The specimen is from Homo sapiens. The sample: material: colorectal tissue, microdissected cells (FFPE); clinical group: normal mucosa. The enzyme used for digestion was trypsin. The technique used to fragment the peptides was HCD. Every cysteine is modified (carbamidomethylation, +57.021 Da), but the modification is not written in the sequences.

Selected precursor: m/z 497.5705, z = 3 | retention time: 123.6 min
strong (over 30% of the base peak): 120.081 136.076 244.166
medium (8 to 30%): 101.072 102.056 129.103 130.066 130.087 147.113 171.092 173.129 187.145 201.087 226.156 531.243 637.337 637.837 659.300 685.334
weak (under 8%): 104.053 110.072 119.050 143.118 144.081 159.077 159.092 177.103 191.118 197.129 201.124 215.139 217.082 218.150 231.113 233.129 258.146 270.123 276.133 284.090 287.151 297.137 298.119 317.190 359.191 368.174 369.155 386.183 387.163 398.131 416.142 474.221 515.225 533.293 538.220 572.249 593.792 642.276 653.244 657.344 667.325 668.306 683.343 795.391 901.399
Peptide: QWAEIGFQGDDPK (99%)
Modifications: none
Error: +4.0 ppm
Explained intensity: 62%
Cleavages seen: 9 of 12
Organism: Homo sapiens
Measured neutral mass: 1489.690 Da
Annotation: {"a1": 101.072, "immonium E": 102.056, "immonium F": 120.081, "y1-H2O": 129.103, "y1-NH3": 130.087, "y1": 147.113, "immonium W": 159.092, "int. AE": 201.087, "y2-H2O": 226.156, "y2": 244.166, "int. FQ": 276.133, "a2": 287.151, "b2-H2O": 297.137, "b2-NH3": 298.119, "y3": 359.191, "b3-H2O": 368.174, "b3-NH3": 369.155, "b3": 386.183, "int. QGDD": 416.142, "y4": 474.221, "b4": 515.225, "y5": 531.243, "y6-NH3": 642.276, "y6": 659.300, "b6-H2O": 667.325, "b6-NH3": 668.306, "b6": 685.334}